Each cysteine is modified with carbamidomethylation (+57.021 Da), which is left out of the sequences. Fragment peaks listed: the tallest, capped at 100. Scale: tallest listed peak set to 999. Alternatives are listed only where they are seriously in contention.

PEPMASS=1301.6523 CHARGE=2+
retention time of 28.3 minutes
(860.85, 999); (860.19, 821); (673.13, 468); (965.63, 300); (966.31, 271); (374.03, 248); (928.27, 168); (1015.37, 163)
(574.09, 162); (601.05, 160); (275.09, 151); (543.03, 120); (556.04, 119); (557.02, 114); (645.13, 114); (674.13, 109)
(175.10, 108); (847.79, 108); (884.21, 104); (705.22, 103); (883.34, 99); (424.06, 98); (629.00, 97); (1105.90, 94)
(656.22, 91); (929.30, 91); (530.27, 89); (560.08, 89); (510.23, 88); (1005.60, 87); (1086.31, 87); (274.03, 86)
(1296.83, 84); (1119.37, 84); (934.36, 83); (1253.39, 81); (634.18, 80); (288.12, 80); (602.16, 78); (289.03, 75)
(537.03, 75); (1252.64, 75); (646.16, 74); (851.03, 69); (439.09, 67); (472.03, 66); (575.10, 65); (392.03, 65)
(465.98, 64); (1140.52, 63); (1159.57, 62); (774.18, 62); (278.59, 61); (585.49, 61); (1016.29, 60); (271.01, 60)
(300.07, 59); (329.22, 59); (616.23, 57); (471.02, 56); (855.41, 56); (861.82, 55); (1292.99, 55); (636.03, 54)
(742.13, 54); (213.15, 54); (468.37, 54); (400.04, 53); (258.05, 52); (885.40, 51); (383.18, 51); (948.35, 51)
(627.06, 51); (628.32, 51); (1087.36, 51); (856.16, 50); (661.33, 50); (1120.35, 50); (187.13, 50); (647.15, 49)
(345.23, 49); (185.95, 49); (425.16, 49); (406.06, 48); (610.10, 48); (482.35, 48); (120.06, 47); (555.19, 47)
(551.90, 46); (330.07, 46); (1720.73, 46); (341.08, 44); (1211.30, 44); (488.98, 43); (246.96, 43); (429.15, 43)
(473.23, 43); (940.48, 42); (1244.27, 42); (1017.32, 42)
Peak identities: 175.10 is y1, 374.03 is y3, 601.05 is y5, 928.27 is y8, 1015.37 is y9, 1086.31 is y10, 860.85 is y16^2, 965.63 is y18^2, 300.07 is b3, 574.09 is b5, 673.13 is b6, 883.34 is b8, 556.04 is b5-H2O, 656.22 is b6-NH3, 645.13 is a6, 742.13 is a7, 855.41 is a8, 575.10 is b5 isotope, 602.16 is y5 isotope, 674.13 is b6 isotope, 929.30 is y8 isotope, 1016.29 is y9 isotope, 1087.36 is y10 isotope
Best hit: DAICNVPLPPTQPLASPDDQVAQR
Confidence in the match: 99%
Calculated mass: 2601.2857 Da | Intensity explained: 40% | Bonds covered: 10 of 23 | From protein: RE70333p (cg1316, Q9VZE4) | Protein positions: 360-383 | Protein's organism: Drosophila melanogaster | Neutral mass: 2601.290 Da

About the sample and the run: Species listed for the study: Drosophila melanogaster and Homo sapiens. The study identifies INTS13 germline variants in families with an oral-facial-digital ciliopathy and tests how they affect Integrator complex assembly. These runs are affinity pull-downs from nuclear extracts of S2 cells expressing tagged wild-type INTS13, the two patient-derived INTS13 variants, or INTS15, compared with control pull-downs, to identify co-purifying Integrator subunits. The peptides result from digestion with trypsin. For these measurements the instrument was Orbitrap Fusion. MS2 resolution: low (0.5 m/z tolerance).